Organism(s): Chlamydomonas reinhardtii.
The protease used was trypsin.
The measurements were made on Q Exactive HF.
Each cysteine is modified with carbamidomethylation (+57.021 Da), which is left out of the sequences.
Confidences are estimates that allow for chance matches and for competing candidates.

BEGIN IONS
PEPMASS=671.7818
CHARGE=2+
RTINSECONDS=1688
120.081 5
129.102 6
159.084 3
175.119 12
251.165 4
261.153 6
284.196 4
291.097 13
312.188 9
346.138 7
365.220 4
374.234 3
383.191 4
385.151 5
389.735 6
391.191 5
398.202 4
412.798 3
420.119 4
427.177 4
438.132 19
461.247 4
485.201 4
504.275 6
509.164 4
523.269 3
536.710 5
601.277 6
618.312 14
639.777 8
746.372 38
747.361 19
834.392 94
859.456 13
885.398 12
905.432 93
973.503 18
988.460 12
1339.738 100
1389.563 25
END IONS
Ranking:
* [Formyl]-DFM[Oxidation]ASENLTDR (0.80)
Assignments: immonium F at 120.081 | y1 at 175.119 | b2 at 291.097 | y3 at 391.191 | b3-H2O at 420.119 | b3 at 438.132 | y4 at 504.275 | b4 at 509.164 | y5 at 618.312 | prec-CH4SO 2+ at 639.777 | y6 at 747.361 | y7 at 834.392 | y8 at 905.432 | y9-CH4SO at 988.460